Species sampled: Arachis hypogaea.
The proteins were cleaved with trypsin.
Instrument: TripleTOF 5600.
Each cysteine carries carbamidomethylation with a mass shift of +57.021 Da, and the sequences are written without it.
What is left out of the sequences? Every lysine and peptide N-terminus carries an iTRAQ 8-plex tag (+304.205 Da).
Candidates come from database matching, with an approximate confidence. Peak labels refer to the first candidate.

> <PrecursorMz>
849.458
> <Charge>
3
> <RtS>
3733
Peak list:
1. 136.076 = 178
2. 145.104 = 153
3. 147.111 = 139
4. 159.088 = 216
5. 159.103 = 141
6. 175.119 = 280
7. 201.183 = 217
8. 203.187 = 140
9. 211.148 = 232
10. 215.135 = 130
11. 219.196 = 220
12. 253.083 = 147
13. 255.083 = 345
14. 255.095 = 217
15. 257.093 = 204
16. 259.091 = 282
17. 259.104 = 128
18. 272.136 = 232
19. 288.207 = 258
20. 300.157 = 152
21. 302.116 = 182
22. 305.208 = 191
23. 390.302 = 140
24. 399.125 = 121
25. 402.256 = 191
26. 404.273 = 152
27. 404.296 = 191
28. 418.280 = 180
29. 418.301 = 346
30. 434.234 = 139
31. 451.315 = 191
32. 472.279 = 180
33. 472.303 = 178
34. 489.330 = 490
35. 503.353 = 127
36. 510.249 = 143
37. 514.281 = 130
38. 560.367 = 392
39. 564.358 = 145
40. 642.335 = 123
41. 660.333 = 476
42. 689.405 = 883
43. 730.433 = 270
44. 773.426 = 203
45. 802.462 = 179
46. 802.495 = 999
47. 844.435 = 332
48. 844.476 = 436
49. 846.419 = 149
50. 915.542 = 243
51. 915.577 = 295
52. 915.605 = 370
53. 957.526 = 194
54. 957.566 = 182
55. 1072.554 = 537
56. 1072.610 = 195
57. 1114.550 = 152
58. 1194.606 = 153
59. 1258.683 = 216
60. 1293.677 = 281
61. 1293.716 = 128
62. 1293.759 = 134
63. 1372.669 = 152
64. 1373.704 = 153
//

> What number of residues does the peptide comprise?
Peptide length = 19 residues.

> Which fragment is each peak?
175.119 (y1 +R), 660.333 (y5), 773.426 (y6 +L), 844.435 (y7 +A), 957.526 (y8 +I), 1072.554 (y9 +D), 1372.669 (y11 +NW), 418.301 (b1 +L), 489.330 (b2 +A), 560.367 (b3 +A), 689.405 (b4 +E), 802.495 (b5 +I), 915.577 (b6 +L), 272.136 (y2-NH3), 390.302 (a1), 159.088 (Imm-W), 305.208 (tag ion)

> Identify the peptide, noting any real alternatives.
LAAEILMQNWDIALEELNR, 99%